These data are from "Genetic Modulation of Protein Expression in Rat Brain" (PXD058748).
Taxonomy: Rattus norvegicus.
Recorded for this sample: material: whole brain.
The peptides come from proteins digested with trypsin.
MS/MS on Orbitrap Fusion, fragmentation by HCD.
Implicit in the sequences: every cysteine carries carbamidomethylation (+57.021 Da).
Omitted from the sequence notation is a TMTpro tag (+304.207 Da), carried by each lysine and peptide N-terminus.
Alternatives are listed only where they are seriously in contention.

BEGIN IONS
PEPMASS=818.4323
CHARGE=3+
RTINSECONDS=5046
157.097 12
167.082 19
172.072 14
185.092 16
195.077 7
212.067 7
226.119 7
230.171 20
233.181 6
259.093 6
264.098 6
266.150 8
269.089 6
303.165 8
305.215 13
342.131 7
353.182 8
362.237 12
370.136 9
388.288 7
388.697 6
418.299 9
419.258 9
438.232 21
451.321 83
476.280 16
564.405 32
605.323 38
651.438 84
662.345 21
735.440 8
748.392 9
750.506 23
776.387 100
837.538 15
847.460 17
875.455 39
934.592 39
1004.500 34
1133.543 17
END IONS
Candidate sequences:
1) GGGEGNVEETGNNPSVSLK	99%
Modifications: only the fixed ones
Chemical formula: C90[13C]14H171N25[15N]4O38
Theoretical neutral mass: 2452.2691 Da
Intensity explained: 81%
Backbone bonds with an ion: 15 of 18
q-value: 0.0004
From protein: Transcriptional regulator ATRX (Atrx, A0A8I6GFB1)
Location: 1943-1961
Taxon: Rattus norvegicus
Precursor neutral mass: 2452.275 Da
Assignments:
157.10	internal PS-CO
167.08	internal PS-H2O
172.07	internal GN
185.09	internal PS
259.09	internal EE
305.22	whole tag
362.24	b1
419.26	b2
451.32	y1
476.28	b3
564.41	y2
605.32	b4
651.44	y3
662.35	b5
748.39	a6
750.51	y4
776.39	b6
837.54	y5
847.46	a7
875.46	b7
934.59	y6
1004.50	b8
1133.54	b9